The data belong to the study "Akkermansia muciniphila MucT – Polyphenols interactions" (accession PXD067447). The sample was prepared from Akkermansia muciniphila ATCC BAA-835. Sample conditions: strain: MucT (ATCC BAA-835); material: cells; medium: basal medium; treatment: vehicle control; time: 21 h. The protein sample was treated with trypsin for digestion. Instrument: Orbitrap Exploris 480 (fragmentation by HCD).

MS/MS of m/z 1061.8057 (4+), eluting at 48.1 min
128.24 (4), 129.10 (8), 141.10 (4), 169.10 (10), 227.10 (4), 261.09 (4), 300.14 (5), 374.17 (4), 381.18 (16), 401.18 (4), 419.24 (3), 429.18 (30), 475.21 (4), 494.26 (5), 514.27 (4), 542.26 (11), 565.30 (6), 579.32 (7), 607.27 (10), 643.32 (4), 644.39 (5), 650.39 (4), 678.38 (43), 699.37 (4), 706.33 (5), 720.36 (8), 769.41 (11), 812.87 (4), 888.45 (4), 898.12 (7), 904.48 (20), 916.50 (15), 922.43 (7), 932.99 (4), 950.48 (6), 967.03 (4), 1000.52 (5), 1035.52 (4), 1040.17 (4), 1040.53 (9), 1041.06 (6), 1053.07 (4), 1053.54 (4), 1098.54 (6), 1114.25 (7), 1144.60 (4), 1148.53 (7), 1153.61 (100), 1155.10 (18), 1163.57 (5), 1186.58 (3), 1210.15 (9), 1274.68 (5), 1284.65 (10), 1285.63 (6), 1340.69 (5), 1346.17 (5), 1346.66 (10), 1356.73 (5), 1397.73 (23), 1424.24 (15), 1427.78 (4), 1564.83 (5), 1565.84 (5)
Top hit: LPPEAAVPEPPADIPAMEIPEFTPAVHAGLWENLPKPFR - 90%
Modified residues: none | Chemical formula: C199H299N47O54S | Theoretical neutral mass: 4243.1816 Da | Precursor error: +2.8 ppm | Intensity explained: 70% | Bonds covered: 16 of 38 | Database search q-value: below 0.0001 | Residues the ladder does not order: L1-A6, P8-E9, P10-D13, P15-A16, P20-F22, P24-V26, G29-L34, P35-K36, P37-R39
What each peak is:
128.24 4 none
129.10 8 none
141.10 4 int. PA-CO
169.10 10 int. PA
227.10 4 int. PE
261.09 4 int. ME
300.14 5 int. PAM
374.17 4 int. MEI
381.18 16 int. PPAD
401.18 4 none
419.24 3 y3
429.18 30 int. PAME
475.21 4 none
494.26 5 int. PPADI
514.27 4 none
542.26 11 int. PAMEI
565.30 6 int. PPEAAV
579.32 7 b6
607.27 10 int. PEPPAD
643.32 4 none
644.39 5 y5
650.39 4 a7
678.38 43 b7
699.37 4 none
706.33 5 none
720.36 8 none
769.41 11 y20+++
812.87 4 none
888.45 4 none
898.12 7 none
904.48 20 b9
916.50 15 y16++
922.43 7 none
932.99 4 none
950.48 6 none
967.03 4 y17++
1000.52 5 none
1035.52 4 none
1040.17 4 none
1040.53 9 none
1041.06 6 none
1053.07 4 none
1053.54 4 none
1098.54 6 none
1114.25 7 y30+++
1144.60 4 y20-H2O++
1148.53 7 none
1153.61 100 y20++
1155.10 18 none
1163.57 5 none
1186.58 3 none
1210.15 9 y21++
1274.68 5 y22++
1284.65 10 b13
1285.63 6 none
1340.69 5 none
1346.17 5 none
1346.66 10 none
1356.73 5 y11
1397.73 23 b14
1424.24 15 y25++
1427.78 4 y12
1564.83 5 y13
1565.84 5 b16